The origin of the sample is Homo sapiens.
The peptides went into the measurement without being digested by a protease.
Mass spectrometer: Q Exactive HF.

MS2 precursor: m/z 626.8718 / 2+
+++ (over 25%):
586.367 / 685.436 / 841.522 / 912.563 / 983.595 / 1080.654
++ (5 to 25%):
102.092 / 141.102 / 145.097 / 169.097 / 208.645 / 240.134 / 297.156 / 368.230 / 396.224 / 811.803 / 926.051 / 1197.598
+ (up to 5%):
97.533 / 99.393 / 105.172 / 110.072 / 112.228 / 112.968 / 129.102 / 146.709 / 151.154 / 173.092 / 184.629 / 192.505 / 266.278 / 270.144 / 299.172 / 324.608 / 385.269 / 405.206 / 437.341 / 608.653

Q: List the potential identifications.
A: TAPAAGVVPSRVK
Chance of being right: 99%

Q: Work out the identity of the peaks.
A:
129.102: y(1)-18
141.102: internal AP-28
145.097: a(2)
169.097: internal AP
173.092: b(2)
240.134: internal APA
270.144: b(3)
297.156: internal PAAG
299.172: internal AAGV
396.224: internal PAAGV
586.367: y(5)
685.436: y(6)
841.522: y(8)
912.563: y(9)
983.595: y(10)
1080.654: y(11)

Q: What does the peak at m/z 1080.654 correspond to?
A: Peak at m/z 1080.654, assigned y(11): the last 11 residues (PAAGVVPSRVK), charge 1+.

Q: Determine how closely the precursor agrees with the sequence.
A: m/z (calc) = 626.8722; error = -0.7 ppm.

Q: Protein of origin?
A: Microtubule-associated protein 4 (MAP4, P27816), residues 878 to 890.